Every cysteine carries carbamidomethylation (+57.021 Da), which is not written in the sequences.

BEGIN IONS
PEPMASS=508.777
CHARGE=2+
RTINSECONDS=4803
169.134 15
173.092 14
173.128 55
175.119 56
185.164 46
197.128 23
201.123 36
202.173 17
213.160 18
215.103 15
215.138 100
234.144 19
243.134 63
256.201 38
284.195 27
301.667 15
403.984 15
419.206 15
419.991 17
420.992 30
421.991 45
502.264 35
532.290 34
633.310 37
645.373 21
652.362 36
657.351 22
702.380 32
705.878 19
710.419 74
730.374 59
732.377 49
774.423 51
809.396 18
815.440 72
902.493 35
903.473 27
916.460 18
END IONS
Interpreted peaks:
* 175.119 = y1
* 419.206 = y3
* 532.290 = y4
* 645.373 = y5
* 774.423 = y6
* 243.134 = b2
* 710.419 = y6-CH4SO
* 215.138 = a2
Match: LEEILM(+15.99)PR
P(correct): 99%
Other candidates: -
Modified residues: oxidation on M6
Share of listed intensity explained: 31%
Cleavages seen: 5 of 7
Species: Aquifex aeolicus
Neutral mass: 1015.539 Da
Stretches of unproven order: L1-E2, M6-P7

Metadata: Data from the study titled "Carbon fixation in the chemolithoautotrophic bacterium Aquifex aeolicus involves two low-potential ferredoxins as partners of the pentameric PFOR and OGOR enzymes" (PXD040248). Sample origin: Aquifex aeolicus. Recorded for this sample: strain: VF5; material: cells; medium: SME mineral medium with H2/CO2 and thiosulfate; time: late exponential phase; extract: soluble fraction. Peptides were produced with trypsin as the protease. Instrument: Q Exactive (fragmentation by HCD).